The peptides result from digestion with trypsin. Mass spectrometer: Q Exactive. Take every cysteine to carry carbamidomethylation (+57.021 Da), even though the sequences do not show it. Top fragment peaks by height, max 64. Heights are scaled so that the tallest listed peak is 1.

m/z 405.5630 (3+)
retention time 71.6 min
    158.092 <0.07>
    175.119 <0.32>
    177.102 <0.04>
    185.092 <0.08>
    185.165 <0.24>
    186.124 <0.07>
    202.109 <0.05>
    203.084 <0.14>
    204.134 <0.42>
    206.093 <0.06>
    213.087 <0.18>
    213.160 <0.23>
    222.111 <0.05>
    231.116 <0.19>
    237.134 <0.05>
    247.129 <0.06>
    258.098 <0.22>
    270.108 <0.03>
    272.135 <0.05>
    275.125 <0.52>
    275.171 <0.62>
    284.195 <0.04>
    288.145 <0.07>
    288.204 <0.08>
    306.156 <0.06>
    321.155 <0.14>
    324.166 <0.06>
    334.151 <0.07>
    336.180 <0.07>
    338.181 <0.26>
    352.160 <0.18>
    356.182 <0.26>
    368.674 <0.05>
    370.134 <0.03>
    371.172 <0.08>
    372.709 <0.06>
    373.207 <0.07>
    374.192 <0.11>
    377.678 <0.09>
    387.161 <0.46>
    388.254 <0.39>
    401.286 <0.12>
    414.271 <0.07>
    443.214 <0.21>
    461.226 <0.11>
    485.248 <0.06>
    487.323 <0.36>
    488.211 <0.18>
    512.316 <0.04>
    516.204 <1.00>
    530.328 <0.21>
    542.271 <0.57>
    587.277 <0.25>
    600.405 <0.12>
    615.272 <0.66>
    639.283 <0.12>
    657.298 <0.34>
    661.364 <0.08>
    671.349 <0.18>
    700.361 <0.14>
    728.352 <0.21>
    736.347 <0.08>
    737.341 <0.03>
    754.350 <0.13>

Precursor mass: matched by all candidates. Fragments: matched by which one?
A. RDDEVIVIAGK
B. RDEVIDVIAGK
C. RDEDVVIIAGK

Final answer: A, RDDEVIVIAGK.

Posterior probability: 99%
Peaks accounted for:
186.124: y2-H2O
204.134: y2
272.135: b2
275.171: y3
284.195: internal-VIA
370.134: b3-NH3
387.161: b3
388.254: y4
487.323: y5
488.211: a4
516.204: b4
587.277: a5
600.405: y6
615.272: b5
700.361: a6
728.352: b6
Further peaks fit a co-eluting peptide: HHVSPDGFYR/3 at m/z 405.53, with y1 175.119, b2 275.125, y2 338.181, b3 374.192, b4 461.226, y3 485.248, y4 542.271, y5 657.298, y6 754.350